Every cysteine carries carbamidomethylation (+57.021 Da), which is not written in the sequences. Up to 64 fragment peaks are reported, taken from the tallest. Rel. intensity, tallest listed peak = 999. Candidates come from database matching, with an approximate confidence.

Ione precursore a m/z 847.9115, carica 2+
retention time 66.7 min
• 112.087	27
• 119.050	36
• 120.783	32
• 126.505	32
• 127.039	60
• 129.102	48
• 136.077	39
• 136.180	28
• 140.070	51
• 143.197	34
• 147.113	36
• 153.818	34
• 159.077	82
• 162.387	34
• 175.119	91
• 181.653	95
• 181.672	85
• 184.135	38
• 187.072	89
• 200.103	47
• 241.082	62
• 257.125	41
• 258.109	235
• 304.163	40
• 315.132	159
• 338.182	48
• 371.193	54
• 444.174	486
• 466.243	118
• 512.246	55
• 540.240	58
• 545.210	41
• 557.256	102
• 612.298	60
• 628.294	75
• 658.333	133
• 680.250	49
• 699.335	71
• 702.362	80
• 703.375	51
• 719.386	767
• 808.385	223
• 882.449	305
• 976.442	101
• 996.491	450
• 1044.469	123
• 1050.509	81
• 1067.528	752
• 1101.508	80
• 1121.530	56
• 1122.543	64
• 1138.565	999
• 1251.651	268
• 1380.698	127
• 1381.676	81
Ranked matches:
#1 DAQEIAANYPGVQYR (very high, 99%)
Mods: none
Elemental formula: C74H111N21O25
Error: +1.4 ppm
Explained intensity: 77%
Bonds covered: 11 of 14
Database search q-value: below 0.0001
From protein: Putative inactive phenolphthiocerol synthesis polyketide synthase type I Pks1 (pks1, P96285)
Taxon: Mycobacterium tuberculosis
Precursor neutral mass: 1693.808 Da
Order taken from the database: D1-A2, P10-V12
What each peak is: y10 at 1138.57, y6 at 719.39, y9 at 1067.53, b4 at 444.17, y8 at 996.49, y7 at 882.45, y11 at 1251.65, int(QE) at 258.11, b3 at 315.13, y12 at 1380.70, y3 at 466.24, b5 at 557.26, b9 at 976.44, y1 at 175.12, b2 at 187.07, a2 at 159.08, y9-17 at 1050.51, y6-17 at 702.36, b6 at 628.29, b7 at 699.34, y10-17 13C at 1122.54, y10-17 at 1121.53, int(QEI) at 371.19, y2 at 338.18, int(AQ) at 200.10, int(AAN) at 257.13, Y immonium at 136.08, R-17 immonium at 112.09

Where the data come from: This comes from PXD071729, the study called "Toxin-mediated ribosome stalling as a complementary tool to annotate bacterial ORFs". Species sampled: Mycobacterium tuberculosis H37Rv. The digest was prepared with trypsin. Recorded on Orbitrap Eclipse.